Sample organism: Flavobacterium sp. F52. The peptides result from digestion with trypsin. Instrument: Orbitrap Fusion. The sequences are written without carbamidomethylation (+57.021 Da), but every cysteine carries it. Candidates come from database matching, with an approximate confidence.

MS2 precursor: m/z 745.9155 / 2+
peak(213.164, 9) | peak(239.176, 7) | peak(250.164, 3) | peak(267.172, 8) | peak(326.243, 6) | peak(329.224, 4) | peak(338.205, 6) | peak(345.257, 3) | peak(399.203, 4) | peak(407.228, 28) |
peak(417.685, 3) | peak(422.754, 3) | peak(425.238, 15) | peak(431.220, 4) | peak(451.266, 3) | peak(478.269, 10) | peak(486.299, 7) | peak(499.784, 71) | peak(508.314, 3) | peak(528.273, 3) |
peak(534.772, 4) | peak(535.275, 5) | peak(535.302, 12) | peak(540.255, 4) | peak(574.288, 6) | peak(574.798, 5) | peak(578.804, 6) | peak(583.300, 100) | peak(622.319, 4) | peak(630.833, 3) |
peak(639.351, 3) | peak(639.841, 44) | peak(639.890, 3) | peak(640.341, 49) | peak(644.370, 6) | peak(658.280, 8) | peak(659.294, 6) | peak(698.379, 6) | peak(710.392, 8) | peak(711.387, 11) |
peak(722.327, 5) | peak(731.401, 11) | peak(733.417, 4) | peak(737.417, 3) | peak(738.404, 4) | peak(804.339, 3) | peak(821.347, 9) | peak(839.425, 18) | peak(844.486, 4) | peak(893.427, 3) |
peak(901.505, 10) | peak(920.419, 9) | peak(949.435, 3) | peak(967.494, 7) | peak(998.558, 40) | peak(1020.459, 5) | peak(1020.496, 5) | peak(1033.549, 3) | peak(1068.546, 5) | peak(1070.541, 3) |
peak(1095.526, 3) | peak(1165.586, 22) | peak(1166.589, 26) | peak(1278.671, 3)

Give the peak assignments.
508.314: y4+, 639.351: y5+ +M, 710.392: y6+ +A, 839.425: y7+ +E, 967.494: y8+ +Q, 1068.546: y9+ +T, 534.772: y9++, 1165.586: y10+ +P, 583.300: y10++, 1278.671: y11+ +L, 639.841: y11++, 213.164: b2+ +LV, 326.243: b3+ +L, 622.319: y5-NH3+, 574.288: y10-H2O++, 630.833: y11-H2O++, 737.417: parent-NH3++, 535.275: y9++ 13C, 640.341: y11++ 13C, 1166.589: y10+ 13C

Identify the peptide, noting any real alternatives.
LVLPTQEAMYVVK, 0.99

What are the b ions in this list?
b2 and b3.

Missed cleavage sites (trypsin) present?
Missed sites: 0.